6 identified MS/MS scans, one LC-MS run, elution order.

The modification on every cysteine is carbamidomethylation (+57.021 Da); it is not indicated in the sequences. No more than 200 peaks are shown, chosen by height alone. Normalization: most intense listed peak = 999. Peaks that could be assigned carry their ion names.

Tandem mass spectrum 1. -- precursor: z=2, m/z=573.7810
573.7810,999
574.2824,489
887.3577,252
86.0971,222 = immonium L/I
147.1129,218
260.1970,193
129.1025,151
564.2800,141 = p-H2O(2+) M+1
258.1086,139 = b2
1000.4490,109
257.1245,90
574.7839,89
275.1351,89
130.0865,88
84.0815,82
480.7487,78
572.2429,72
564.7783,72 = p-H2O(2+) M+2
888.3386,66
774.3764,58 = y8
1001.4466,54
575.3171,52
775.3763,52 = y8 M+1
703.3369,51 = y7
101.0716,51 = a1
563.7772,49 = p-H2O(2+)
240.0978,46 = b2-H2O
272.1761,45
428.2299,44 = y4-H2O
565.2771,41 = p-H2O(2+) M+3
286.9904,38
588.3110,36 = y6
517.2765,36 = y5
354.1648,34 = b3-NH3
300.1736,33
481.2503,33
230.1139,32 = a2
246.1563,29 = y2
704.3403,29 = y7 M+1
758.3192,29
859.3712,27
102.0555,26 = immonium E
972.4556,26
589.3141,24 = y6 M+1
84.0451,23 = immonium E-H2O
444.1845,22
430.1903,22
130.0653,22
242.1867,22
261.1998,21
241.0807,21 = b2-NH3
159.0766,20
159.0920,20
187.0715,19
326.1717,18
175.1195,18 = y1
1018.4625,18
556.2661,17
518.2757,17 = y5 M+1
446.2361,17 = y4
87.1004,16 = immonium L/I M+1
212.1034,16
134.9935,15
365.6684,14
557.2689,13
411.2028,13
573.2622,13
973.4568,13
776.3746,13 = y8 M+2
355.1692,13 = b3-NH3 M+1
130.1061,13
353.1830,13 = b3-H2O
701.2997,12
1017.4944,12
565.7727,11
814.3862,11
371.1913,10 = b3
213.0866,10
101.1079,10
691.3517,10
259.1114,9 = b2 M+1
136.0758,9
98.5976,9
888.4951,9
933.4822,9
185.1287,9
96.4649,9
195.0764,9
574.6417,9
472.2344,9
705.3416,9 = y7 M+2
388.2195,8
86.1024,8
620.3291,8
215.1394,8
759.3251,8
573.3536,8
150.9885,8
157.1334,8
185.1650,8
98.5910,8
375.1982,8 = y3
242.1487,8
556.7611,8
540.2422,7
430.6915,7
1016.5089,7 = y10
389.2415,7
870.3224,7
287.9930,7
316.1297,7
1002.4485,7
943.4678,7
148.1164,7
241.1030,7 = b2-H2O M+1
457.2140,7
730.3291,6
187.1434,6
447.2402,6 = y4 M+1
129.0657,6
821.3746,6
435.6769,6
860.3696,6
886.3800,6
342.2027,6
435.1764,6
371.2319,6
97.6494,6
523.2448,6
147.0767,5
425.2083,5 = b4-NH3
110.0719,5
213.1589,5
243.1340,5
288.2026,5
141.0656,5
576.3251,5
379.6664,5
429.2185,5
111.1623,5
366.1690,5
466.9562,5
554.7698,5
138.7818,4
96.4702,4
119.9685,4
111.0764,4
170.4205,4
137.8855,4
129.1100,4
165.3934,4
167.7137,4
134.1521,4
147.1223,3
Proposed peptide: QEIADAAAEAR via the M+2 peak
Match confidence: 90%
Observed mass: 1145.547 Da (M+2 peak)

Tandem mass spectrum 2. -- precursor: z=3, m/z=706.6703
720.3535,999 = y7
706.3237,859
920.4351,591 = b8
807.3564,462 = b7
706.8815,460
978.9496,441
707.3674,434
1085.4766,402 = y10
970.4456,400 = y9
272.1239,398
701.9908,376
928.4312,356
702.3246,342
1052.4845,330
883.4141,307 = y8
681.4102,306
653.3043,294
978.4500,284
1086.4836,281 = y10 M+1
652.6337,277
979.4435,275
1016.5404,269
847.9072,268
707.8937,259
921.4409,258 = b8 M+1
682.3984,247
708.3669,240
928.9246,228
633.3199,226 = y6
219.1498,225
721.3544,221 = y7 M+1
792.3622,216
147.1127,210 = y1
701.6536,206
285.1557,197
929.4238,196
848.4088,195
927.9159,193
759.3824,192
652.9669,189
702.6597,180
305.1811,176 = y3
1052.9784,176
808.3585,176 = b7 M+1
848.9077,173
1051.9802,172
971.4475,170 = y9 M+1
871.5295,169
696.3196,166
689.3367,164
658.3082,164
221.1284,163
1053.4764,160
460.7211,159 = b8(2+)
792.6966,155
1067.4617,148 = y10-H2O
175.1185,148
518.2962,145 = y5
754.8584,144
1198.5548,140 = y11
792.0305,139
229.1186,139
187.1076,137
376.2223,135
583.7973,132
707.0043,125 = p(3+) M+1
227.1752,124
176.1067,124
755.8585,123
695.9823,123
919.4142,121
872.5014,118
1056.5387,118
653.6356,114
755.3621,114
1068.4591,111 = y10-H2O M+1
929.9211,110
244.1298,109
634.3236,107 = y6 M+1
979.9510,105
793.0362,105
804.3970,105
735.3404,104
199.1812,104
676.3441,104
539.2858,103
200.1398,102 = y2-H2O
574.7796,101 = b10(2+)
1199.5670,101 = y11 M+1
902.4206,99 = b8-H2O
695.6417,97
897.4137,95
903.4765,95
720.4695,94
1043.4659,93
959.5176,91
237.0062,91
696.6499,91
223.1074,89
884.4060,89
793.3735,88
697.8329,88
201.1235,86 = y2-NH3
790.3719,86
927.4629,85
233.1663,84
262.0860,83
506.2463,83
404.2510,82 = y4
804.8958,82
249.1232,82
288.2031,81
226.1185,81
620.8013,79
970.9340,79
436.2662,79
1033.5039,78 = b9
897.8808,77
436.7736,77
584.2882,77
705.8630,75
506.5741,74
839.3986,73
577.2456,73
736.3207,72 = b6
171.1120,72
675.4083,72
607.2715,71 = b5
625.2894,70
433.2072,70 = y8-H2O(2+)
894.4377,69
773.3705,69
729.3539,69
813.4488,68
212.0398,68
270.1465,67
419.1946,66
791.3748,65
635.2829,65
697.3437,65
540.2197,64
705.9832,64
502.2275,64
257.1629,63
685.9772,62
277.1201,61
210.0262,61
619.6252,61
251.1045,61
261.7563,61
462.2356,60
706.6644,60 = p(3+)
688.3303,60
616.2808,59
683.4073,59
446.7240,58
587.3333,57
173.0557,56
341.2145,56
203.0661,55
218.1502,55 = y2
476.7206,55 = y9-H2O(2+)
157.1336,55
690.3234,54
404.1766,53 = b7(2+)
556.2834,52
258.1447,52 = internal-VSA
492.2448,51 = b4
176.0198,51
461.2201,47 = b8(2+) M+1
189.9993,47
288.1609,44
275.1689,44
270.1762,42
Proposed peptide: FSKEDEALLDSYSN(+0.98)NVSAK
Match confidence: 90%
Competing matches: FSKEDEALLDSYSNN(+0.98)VSAK, probability 10%
The peaks do not settle the modification site.
Observed mass: 2116.989 Da

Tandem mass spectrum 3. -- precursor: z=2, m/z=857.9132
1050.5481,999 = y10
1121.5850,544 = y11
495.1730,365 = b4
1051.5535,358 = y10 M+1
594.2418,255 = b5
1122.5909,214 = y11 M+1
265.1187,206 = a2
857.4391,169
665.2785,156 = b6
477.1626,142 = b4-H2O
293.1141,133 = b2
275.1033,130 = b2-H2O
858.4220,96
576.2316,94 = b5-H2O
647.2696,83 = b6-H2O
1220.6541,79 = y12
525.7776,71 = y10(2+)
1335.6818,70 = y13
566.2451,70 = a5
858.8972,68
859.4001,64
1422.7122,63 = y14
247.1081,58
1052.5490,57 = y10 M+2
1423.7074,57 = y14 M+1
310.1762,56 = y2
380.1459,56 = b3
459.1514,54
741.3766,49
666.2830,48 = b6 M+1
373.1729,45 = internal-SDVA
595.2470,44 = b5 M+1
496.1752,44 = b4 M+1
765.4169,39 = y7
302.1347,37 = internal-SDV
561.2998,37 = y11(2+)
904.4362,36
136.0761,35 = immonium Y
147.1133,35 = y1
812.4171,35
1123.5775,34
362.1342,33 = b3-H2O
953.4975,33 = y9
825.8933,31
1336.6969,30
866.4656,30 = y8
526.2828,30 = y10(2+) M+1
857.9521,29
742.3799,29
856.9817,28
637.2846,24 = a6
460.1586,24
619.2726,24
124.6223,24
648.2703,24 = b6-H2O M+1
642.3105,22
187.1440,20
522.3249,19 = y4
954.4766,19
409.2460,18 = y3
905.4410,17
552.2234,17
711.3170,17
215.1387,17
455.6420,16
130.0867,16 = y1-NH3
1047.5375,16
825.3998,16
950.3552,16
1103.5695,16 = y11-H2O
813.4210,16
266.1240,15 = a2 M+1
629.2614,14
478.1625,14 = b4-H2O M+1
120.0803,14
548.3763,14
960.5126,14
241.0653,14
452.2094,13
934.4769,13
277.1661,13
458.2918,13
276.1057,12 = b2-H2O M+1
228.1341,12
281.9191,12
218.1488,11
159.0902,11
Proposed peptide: (+42.01)-SYSDVAPSTGGEIVYK
Match confidence: 85%
Observed mass: 1713.812 Da

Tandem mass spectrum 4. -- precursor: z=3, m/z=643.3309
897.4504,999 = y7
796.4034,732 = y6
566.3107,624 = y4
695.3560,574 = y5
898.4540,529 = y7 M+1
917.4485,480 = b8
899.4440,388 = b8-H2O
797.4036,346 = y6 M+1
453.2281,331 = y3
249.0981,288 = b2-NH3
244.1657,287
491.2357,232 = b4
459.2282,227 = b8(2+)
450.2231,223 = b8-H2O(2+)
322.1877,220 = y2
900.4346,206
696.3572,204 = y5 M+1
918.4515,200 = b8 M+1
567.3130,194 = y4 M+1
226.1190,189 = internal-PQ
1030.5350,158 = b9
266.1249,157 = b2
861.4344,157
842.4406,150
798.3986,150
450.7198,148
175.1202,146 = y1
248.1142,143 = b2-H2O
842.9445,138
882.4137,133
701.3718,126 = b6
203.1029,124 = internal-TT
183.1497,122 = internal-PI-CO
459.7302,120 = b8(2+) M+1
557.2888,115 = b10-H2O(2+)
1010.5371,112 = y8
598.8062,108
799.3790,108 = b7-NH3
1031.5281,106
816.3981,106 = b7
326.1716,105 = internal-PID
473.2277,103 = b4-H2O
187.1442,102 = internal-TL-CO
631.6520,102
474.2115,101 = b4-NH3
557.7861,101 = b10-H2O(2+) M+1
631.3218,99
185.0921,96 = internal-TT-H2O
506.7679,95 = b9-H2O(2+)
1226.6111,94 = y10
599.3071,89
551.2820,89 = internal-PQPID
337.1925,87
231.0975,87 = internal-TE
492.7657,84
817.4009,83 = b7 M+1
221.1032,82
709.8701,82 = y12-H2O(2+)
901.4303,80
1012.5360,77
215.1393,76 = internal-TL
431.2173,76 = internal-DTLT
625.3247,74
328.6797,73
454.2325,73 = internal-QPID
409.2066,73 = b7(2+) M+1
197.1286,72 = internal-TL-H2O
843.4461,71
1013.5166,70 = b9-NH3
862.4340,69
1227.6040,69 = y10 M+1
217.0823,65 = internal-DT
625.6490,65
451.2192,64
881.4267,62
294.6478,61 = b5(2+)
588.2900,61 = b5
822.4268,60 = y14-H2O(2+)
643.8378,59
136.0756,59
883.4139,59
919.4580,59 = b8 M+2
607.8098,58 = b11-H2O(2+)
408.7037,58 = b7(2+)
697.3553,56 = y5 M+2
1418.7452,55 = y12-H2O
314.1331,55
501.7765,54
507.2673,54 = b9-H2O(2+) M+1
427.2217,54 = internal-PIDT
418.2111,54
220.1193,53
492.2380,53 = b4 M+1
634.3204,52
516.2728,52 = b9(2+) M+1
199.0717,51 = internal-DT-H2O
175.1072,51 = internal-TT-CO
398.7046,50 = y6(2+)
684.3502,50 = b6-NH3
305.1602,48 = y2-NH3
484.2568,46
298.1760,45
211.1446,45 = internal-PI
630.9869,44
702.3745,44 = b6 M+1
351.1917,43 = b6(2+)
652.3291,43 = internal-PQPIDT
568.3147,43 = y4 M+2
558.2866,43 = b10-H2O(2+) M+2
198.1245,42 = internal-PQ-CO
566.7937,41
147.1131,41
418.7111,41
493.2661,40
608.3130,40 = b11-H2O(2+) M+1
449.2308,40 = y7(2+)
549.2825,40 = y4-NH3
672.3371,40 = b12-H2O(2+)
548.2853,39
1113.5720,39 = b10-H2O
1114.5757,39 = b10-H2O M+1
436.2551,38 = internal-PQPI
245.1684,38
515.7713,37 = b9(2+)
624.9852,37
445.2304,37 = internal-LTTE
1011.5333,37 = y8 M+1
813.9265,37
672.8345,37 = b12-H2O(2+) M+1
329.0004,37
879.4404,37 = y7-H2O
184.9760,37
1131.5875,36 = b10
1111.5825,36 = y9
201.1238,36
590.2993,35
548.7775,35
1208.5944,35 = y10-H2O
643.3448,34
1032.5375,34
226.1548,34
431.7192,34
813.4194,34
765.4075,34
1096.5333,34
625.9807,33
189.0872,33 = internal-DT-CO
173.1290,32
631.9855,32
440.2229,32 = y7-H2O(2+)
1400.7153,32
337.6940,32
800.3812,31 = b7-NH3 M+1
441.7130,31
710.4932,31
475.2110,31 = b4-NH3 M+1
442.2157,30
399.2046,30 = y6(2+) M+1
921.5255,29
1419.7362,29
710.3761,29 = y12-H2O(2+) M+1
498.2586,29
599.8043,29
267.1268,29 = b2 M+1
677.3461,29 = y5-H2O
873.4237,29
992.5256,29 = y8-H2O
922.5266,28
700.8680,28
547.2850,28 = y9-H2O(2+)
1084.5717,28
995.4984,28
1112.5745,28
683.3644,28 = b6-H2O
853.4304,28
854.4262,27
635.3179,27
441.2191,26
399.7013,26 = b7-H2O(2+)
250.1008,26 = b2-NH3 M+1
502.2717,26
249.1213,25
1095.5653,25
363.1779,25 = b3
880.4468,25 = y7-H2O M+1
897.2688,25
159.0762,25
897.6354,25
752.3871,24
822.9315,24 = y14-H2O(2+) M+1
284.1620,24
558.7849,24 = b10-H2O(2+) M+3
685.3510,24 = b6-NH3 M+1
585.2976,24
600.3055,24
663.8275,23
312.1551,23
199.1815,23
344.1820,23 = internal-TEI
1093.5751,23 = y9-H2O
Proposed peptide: QHPQPIDTLTTEIMFR via the M+1 peak
Match confidence: 99%
Observed mass: 1926.971 Da (M+1 peak)

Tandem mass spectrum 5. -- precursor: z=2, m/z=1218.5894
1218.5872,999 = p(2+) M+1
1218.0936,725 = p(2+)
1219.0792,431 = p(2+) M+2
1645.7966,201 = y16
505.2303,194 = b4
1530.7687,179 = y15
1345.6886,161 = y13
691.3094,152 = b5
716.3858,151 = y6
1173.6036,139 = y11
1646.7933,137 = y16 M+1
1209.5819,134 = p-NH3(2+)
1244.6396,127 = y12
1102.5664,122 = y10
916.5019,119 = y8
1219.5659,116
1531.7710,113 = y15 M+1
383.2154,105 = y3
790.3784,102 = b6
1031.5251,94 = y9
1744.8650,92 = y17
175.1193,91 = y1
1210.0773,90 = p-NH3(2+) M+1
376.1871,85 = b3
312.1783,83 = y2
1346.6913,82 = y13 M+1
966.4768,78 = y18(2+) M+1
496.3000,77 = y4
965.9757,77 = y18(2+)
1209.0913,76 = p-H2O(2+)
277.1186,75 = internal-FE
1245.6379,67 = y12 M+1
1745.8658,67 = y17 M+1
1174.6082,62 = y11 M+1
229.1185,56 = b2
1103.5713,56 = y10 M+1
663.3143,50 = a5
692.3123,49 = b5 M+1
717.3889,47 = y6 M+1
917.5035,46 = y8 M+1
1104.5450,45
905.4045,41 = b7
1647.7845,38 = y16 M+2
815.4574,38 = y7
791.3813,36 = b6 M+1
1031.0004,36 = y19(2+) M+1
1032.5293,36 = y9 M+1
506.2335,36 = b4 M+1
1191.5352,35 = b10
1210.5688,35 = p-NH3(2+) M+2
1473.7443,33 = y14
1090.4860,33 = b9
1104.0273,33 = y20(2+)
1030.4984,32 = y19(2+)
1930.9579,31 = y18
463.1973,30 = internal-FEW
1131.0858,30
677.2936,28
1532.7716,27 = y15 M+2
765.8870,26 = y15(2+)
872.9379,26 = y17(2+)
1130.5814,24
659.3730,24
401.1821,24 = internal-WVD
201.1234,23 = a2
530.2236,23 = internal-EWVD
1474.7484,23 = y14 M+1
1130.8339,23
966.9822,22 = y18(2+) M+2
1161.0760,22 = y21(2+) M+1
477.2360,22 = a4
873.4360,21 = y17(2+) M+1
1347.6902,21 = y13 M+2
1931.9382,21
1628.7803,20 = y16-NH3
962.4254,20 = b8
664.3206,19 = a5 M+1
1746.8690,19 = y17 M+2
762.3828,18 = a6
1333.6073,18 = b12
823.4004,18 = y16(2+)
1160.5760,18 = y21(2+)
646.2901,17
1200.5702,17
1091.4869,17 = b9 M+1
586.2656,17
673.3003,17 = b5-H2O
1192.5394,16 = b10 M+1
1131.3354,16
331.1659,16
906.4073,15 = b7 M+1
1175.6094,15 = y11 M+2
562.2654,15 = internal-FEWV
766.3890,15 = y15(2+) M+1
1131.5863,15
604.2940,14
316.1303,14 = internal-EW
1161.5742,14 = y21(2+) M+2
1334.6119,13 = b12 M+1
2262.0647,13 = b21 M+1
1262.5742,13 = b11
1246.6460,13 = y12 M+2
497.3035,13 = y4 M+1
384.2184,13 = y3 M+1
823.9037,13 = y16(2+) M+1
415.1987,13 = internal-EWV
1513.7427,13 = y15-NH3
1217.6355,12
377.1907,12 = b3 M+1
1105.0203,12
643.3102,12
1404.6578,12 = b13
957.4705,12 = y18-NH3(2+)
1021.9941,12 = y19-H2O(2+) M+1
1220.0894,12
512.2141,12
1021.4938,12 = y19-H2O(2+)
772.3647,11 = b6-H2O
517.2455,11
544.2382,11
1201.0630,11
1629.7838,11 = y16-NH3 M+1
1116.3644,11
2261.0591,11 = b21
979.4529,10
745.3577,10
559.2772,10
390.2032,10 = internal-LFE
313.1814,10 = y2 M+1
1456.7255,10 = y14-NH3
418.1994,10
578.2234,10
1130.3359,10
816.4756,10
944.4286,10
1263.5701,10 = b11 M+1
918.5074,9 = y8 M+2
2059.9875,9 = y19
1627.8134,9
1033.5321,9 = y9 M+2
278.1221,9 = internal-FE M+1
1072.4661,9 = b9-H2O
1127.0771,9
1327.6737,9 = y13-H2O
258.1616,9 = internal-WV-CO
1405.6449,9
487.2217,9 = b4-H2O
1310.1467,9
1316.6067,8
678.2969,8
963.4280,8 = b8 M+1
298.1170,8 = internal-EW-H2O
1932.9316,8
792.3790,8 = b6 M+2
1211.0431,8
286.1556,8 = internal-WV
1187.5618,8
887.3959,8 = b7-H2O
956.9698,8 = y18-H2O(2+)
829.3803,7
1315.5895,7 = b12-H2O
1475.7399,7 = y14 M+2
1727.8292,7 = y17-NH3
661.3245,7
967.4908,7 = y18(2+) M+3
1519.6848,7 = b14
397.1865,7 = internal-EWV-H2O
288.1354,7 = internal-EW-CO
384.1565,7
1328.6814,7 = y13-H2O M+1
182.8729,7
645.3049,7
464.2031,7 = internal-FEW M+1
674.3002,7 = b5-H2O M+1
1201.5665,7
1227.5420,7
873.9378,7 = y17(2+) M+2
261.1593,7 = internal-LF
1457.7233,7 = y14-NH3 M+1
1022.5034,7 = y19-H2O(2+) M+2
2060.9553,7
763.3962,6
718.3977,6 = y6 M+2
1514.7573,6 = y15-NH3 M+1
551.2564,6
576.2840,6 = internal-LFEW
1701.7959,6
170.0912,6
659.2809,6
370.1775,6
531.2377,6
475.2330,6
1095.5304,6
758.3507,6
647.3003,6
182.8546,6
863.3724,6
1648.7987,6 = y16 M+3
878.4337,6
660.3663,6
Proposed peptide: DLFEWVDGQTAAADTVGYLAHR via the M+1 peak
Match confidence: 99%
Observed mass: 2435.164 Da (M+1 peak)

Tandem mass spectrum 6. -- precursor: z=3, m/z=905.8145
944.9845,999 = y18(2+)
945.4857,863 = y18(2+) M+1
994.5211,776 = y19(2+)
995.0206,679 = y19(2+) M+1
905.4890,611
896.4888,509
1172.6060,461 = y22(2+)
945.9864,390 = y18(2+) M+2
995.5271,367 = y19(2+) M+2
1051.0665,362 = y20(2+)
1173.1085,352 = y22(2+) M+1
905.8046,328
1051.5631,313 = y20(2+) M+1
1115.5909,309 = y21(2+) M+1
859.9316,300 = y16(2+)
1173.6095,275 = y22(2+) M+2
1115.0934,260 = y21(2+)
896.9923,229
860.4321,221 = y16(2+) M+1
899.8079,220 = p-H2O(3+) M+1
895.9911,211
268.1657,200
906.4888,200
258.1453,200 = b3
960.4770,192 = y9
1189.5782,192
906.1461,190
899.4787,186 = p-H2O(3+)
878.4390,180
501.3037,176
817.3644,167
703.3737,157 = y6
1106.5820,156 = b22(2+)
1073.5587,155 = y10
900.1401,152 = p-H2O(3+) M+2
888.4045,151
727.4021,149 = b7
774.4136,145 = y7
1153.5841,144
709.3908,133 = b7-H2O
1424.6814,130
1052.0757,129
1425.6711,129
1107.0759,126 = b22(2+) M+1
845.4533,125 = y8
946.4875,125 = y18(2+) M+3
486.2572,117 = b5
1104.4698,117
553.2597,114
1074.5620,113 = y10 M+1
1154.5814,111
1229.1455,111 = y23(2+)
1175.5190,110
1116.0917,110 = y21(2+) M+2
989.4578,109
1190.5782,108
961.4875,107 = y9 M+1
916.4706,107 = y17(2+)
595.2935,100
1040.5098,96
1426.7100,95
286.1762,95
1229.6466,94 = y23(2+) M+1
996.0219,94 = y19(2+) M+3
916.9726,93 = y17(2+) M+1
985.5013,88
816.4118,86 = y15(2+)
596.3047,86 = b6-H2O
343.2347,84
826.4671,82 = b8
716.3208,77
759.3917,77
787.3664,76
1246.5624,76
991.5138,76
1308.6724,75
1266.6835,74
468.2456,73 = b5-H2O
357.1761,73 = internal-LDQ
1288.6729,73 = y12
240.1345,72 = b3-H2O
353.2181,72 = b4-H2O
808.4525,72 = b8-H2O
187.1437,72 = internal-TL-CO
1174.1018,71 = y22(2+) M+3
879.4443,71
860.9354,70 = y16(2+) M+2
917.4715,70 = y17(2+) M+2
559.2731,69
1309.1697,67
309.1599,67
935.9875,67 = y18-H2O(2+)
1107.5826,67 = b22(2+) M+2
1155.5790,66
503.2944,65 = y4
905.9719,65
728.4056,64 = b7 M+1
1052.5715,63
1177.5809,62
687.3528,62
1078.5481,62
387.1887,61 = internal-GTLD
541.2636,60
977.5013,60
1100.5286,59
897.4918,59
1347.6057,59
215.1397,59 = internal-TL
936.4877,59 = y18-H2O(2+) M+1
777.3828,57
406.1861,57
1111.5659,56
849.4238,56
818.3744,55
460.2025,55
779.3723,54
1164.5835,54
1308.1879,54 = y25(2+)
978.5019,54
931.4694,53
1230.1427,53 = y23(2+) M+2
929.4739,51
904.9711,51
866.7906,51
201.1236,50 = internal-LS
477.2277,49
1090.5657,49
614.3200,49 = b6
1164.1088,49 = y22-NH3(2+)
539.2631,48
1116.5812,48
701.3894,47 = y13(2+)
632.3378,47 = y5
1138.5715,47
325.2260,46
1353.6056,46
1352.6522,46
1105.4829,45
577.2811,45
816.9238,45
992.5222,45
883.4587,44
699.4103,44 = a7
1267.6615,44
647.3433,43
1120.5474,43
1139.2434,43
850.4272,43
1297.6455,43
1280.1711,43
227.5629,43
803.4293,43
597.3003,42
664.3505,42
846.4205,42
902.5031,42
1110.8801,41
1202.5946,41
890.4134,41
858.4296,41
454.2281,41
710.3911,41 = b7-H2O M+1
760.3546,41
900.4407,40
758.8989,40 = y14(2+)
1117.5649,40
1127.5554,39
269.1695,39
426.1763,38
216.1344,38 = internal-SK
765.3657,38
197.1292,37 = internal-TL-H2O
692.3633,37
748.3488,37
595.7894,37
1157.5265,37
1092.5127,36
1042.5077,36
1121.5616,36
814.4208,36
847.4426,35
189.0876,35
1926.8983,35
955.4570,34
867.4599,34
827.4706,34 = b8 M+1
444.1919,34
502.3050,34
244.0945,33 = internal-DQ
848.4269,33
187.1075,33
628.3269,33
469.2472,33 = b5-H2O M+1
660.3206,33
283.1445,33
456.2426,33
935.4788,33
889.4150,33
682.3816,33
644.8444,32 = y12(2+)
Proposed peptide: VGTLDQLVGLSDDLSKLDAAAEQVTR via the M+1 peak
Match confidence: 99%
Observed mass: 2714.422 Da (M+1 peak)

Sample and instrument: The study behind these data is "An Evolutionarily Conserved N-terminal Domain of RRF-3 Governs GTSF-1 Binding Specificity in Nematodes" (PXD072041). The study covers Caenorhabditis briggsae and Pristionchus pacificus. Proteins were proteolysed with trypsin. The fragmentation method was HCD, and the measurements were made on Q Exactive Plus.